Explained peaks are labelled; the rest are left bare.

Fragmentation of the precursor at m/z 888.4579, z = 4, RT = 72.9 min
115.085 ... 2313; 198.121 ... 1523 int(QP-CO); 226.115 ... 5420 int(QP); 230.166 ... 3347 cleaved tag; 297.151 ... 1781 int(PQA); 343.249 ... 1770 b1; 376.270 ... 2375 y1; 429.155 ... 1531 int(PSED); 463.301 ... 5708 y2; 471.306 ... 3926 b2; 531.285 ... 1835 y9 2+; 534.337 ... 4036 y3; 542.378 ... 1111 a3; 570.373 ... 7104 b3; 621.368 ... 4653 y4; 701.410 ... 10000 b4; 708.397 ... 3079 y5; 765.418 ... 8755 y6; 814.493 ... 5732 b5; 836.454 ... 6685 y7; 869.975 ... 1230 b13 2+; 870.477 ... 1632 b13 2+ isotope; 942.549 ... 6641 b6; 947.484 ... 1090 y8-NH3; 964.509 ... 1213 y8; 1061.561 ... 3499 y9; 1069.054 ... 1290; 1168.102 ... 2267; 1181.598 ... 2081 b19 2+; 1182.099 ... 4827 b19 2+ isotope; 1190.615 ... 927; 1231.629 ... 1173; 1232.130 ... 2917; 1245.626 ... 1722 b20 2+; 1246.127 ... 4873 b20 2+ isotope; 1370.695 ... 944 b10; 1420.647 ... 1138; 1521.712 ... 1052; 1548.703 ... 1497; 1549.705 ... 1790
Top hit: [TMT6plex]-LQVMIQPSEDIVRPENGPEQPQAGSSASK[TMT6plex]
Confidence in the match: 99%
Molecular formula: C146[13C]8H254N40[15N]2O51S | Calculated monoisotopic mass: 3549.8503 Da | Bonds covered: 18 of 28 | Protein match: Sodium- and chloride-dependent GABA transporter 1 (Slc6a1, P31648) | Position in protein: 567-595 | Organism: Mus musculus | Precursor neutral mass: 3549.802 Da | Residues the ladder does not order: P7-D10, I11-R13, P14-E19

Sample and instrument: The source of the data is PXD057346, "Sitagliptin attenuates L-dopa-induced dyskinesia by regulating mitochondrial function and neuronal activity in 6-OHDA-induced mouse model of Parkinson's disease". The specimen is from Mus musculus. Sample details: run type: fraction series; material: striatum; mixed conditions: vehicle + L-dopa and sitagliptin + L-dopa; fraction: fraction 01. The proteins were cleaved with trypsin. Acquisition: HCD on Orbitrap Exploris 240.